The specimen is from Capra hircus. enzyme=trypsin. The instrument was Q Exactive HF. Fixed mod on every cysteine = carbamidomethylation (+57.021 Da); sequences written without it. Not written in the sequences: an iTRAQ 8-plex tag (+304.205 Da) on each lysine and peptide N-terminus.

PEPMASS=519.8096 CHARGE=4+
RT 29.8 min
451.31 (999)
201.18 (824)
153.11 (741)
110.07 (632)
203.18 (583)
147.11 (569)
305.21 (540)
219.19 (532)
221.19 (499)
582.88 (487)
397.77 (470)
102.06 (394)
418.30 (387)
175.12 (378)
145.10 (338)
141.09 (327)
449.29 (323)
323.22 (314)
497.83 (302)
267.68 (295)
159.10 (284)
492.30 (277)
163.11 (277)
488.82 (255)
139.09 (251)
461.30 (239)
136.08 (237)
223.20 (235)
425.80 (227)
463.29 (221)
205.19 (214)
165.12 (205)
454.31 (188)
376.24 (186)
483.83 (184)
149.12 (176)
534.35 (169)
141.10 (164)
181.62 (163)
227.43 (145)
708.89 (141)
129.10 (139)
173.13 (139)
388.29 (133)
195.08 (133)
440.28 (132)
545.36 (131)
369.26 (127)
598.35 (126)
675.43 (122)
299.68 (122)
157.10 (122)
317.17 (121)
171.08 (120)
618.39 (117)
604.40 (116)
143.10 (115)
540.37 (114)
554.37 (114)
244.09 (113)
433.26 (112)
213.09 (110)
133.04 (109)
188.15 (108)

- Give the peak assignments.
  * 102.06 = imm. E
* 267.68 = y2-CH4SO++
* 299.68 = y2++
* 305.21 = intact tag
* 418.30 = b1+
* 425.80 = b2++
* 451.31 = y1+
* 454.31 = b3++
* 488.82 = b4-H2O++
* 497.83 = b4++
* 545.36 = b5-H2O++
* 554.37 = b5++
* 582.88 = b6++
* 598.35 = y2+
* 618.39 = b7++
* 675.43 = b9++

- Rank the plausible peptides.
  IKGSLGAGGEM(ox)K - 0.99

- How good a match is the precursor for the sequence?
  A theoretical m/z of 519.8117 puts the error at -4.0 ppm.

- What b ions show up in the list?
  b1, b2, b3, b4, b5, b6, b7 and b9.

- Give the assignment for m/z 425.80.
  It is b2++ at m/z 425.80: the first 2 residues (IK), charge 2+.